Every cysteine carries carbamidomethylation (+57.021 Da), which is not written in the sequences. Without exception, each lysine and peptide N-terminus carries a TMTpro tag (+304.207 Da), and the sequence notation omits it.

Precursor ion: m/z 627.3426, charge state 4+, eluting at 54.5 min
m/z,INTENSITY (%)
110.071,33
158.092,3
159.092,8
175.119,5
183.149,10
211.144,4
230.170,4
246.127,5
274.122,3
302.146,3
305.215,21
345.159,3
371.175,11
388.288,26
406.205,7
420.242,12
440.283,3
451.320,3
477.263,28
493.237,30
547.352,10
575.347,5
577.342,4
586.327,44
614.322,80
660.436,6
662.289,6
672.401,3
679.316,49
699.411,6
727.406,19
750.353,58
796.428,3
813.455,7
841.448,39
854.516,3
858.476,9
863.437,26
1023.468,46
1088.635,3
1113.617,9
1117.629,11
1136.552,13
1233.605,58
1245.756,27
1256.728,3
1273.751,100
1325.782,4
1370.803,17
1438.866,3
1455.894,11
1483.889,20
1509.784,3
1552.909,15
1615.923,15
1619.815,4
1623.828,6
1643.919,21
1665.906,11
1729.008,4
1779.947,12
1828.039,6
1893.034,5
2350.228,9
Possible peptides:
- DGHLNKPICIAWSSSGR, 99%
Modified residues: only the fixed ones | Elemental formula: C97[13C]14H178N28[15N]4O31S | Bond coverage: 14 of 16 | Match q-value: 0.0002 | From protein: Deubiquitinating protein VCPIP1 (Vcpip1, Q8CF97) | Location: 335-351 | Taxon: Rattus norvegicus | Precursor neutral mass: 2505.341 Da
Interpreted peaks: y1 at 175.12, y4 at 406.21, y5 at 493.24, y6 at 679.32, y7 at 750.35, y8 at 863.44, y9 at 1023.47, y10 at 1136.55, y11 at 1233.61, y12 at 1665.91, y13 at 1779.95, y14 at 1893.03, b1 at 420.24, b2 at 477.26, b3 at 614.32, b4 at 727.41, b5 at 841.45, b6 at 1273.75, b7 at 1370.80, b8 at 1483.89, b9 at 1643.92, b11 at 1828.04, y1-17 at 158.09, y3-17 at 302.15, y6-17 at 662.29, b6-17 at 1256.73, b9-18(2+) at 813.46, a3 at 586.33, a4 at 699.41, a6 at 1245.76, a8 at 1455.89, a9 at 1615.92, int(PI-28) at 183.15, int(PI) at 211.14, int(IC-28) at 246.13, int(IC) at 274.12, int(CIA) at 345.16, int(PIC) at 371.18, int(NK) at 547.35, int(LNK) at 660.44, H immonium at 110.07, W immonium at 159.09, cleaved tag at 305.22

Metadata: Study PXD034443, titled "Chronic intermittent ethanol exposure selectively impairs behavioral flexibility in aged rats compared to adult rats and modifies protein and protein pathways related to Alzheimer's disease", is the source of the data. Sample origin: Rattus norvegicus. Sample details: material: hippocampus; time: young adult (8 weeks old at start); tmt mix: ethanol gavage and water gavage rats; fraction: 13. Proteins were subjected to digestion with trypsin. The instrument in this experiment was Q Exactive HF.